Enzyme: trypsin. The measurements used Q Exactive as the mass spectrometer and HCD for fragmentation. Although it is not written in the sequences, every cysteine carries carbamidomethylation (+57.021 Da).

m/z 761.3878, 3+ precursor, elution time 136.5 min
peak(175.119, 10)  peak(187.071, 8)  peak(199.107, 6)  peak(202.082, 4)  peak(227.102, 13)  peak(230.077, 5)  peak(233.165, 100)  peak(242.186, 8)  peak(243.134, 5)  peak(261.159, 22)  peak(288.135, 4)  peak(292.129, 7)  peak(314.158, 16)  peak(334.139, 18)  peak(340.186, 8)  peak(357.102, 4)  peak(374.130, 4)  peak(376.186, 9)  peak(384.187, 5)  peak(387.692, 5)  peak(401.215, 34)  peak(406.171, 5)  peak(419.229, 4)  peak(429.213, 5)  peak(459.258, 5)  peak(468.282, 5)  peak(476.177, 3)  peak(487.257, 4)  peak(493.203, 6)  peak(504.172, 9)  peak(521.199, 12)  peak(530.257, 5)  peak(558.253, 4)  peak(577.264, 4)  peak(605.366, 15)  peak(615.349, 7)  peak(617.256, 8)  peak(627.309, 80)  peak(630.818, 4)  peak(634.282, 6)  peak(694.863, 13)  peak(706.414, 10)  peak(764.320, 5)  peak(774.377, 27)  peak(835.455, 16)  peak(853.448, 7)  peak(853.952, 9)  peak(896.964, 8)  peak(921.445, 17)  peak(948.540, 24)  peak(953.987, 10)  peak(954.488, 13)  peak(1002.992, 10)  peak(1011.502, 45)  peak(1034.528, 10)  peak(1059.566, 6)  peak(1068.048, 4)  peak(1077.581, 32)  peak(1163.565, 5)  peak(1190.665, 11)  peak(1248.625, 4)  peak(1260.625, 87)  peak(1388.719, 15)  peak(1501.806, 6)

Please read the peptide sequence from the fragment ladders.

The neutral mass is 2281.142 Da for the 3+ precursor at m/z 761.3878.

y series read C-terminus first; origin at water plus a proton (19.018):
y1 175.119: +156.101 = R
y3 401.215: +226.096 = a gap consistent with E + P
y4 530.257: +129.042 = E
y5 627.309: +97.052 = P
y6 774.377: +147.068 = F
y7 921.445: +147.068 = F
y8 1034.528: +113.083 = L/I
y9 1163.565: +129.037 = E
y10 1260.625: +97.060 = P
y11 1388.719: +128.094 = K
y12 1501.806: +113.087 = L/I
Step from the last y ion to MH+: 780.34 = an open gap

b-ion series, N-terminus onward, starting at 1.007 (a proton):
b2 261.159: +260.152 = a gap consistent with F + L/I
b3 376.186: +115.027 = D
b5 577.264: +201.078 = a gap consistent with N + S
b6 634.282: +57.018 = G
b ion 1248.625: +614.343 = an open gap

Across the two ladders, b 634.282 to the complement of y 1501.806: 147.07 = F

What the steps support is [gap 260.152]D[gap 201.078]GFLKPELFFPE[gap 226.096]R; they leave the rest open. I and L are not distinguished.

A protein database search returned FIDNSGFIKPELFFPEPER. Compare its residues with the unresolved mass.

260.152 = FI (calculated 260.152)
201.078 = NS (calculated 201.075)
226.096 = PE (calculated 226.095)
The peptide's calculated mass is 2281.142 Da.

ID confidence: 99%
Annotated peaks:
y1 +R 175.119
y3 +PE 401.215
y4 +E 530.257
y5 +P 627.309
y5++ 314.158
y6 +F 774.377
y6++ 387.692
y7 +F 921.445
y8 +L 1034.528
y9 +E 1163.565
y10 +P 1260.625
y10++ 630.818
y11 +K 1388.719
y11++ 694.863
y12 +I 1501.806
y14++ +GF 853.448
y15++ +S 896.964
y16++ +N 953.987
y17++ +D 1011.502
y18++ +I 1068.048
b2 +FI 261.159
b3 +D 376.186
b5 +NS 577.264
b6 +G 634.282
b11 1248.625
y3-NH3 384.187
y17-NH3++ 1002.992
b6-NH3 617.256
b7-NH3 764.320
a2 233.165
int(PE-CO) 199.107
int(NS) 202.082
int(PE) 227.102
int(DN) 230.077
int(IK) 242.186
int(EL) 243.134
int(SGF) 292.129
int(PEL) 340.186
int(DNSG) 374.130
int(NSGF) 406.171
int(IKPE) 468.282
int(PELF) 487.257
y14++ isotope 853.952
y16++ isotope 954.488